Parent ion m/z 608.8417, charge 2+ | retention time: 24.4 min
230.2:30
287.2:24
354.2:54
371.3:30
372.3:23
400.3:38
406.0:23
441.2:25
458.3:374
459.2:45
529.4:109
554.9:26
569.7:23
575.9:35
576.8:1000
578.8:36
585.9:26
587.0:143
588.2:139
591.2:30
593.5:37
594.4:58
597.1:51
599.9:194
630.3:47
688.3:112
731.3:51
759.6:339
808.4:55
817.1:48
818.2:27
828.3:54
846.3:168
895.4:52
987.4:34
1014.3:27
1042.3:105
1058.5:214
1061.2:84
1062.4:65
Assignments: 287.2 is b(1)+, 354.2 is y(3)-NH3+, 371.3 is y(3)+, 400.3 is b(2)+, 441.2 is y(4)-NH3+, 458.3 is y(4)+, 459.2 is y(4)+ 13C, 529.4 is b(3)+, 599.9 is precursor-H2O++, 630.3 is b(4)+, 688.3 is y(6)+, 731.3 is a(5)+, 759.6 is b(5)+, 828.3 is b(6)-H2O+, 846.3 is b(6)+, 1042.3 is b(8)+
Shortlist: {"[TMT6plex]-GLETESPVR": "99%"}
Modifications: a TMT 6/10/11-plex tag on the N-terminus
Elemental formula: C49[13C]4H90N13[15N]O18
Theoretical neutral mass: 1215.6662 Da
Protein: Peptidyl-prolyl cis-trans isomerase FKBP11 (FKBP11, Q9NYL4)
Residues: 28-36
Taxon: Homo sapiens
Order not shown by the fragments: P7-V8

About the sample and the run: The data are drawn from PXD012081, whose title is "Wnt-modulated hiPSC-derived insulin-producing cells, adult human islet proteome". Sample organism: Homo sapiens. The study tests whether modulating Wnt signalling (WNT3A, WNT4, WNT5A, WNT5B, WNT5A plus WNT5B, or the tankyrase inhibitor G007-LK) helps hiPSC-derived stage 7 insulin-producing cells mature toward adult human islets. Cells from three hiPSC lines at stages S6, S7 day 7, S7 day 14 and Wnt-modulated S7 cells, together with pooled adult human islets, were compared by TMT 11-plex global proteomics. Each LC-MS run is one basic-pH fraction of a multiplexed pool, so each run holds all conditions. Sample details: run type: fraction series; material: hiPSC-derived pancreatic endocrine cells and adult pancreatic islets (mixed in TMT pool); extract: basic pH reversed-phase peptide fraction. The peptides result from digestion with trypsin. Instrument: Orbitrap Fusion, CID. Fragment tolerance: 0.5 m/z.